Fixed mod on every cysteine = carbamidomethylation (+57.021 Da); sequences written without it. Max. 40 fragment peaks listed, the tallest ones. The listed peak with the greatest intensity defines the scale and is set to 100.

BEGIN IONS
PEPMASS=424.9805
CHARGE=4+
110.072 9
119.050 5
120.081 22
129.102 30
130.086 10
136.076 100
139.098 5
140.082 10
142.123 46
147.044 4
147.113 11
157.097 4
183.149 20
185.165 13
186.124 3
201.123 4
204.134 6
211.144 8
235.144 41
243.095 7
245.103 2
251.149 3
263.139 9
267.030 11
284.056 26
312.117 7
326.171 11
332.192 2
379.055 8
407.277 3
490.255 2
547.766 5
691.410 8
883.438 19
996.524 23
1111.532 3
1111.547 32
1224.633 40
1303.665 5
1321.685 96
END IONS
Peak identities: 147.113: y1, 204.134: y2, 332.192: y3, 883.438: y7, 996.524: y8, 1111.547: y9, 1224.633: y10, 1321.685: y11, 263.139: b2, 129.102: y1-H2O, 130.086: y1-NH3, 186.124: y2-H2O, 490.255: y8-NH3++, 547.766: y9-NH3++, 1303.665: y11-H2O, 235.144: a2, 183.149: internal-LP-CO, 211.144: internal-LP, 251.149: internal-IH, 326.171: internal-PLD, 110.072: immonium H, 136.076: immonium Y
Matches:
1. YVLPLDIHREEQGK (99%)
Modified residues: none
Elemental formula: C76H121N21O23
Theoretical neutral mass: 1695.8944 Da
Explained intensity: 72%
Bonds covered: 9 of 13
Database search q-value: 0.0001
Neutral mass: 1695.893 Da

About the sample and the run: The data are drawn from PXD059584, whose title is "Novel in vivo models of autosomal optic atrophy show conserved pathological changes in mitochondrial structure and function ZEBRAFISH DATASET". The sample was taken from Danio rerio. The sample: material: larval heads. Digestion enzyme: trypsin. The instrument in this experiment was Q Exactive. Multiply charged fragments may be listed at their singly charged m/z, since the data were charge-deconvoluted.